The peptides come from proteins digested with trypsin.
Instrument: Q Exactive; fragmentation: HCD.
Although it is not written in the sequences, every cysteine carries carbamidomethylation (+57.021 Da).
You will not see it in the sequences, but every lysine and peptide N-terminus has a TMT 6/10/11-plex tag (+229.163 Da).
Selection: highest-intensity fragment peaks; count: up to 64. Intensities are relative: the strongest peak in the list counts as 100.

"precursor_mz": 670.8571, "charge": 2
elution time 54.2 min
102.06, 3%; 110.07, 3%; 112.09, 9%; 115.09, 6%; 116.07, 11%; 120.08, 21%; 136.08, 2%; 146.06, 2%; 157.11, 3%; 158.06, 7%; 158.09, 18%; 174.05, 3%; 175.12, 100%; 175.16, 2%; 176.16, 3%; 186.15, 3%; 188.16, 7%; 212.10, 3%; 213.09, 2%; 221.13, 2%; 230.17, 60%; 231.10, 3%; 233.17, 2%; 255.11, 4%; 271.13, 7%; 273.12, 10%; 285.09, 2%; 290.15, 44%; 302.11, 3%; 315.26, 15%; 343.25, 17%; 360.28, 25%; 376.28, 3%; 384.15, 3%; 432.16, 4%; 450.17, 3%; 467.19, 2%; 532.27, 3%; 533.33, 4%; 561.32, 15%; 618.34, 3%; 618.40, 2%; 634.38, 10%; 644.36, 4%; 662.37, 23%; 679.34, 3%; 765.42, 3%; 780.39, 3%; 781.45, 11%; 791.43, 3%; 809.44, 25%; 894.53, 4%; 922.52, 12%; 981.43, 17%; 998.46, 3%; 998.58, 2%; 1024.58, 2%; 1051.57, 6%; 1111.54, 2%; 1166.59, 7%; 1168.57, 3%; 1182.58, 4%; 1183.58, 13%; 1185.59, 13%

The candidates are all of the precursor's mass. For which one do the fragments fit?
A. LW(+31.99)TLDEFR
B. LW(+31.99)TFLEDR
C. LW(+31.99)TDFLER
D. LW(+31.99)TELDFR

Option B: LW(+31.99)TFLEDR. b and y ion matches: 8 for A, 13 for B, 8 for C and 8 for D.

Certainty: 90%
Assigned peaks: 102.06 [E immonium] | 112.09 [R-17 immonium] | 120.08 [F immonium] | 157.11 [y1-18] | 158.09 [y1-17] | 175.12 [y1] | 230.17 [tag ion] | 273.12 [y2-17] | 290.15 [y2] | 315.26 [a1] | 343.25 [b1] | 467.19 [internal W(+31.99)TF] | 532.27 [y4] | 533.33 [a2] | 561.32 [b2] | 634.38 [a3] | 644.36 [b3-18] | 662.37 [b3] | 679.34 [y5] | 780.39 [y6] | 781.45 [a4] | 791.43 [b4-18] | 809.44 [b4] | 894.53 [a5] | 922.52 [b5] | 981.43 [y7-17] | 998.46 [y7] | 1051.57 [b6] | 1166.59 [b7]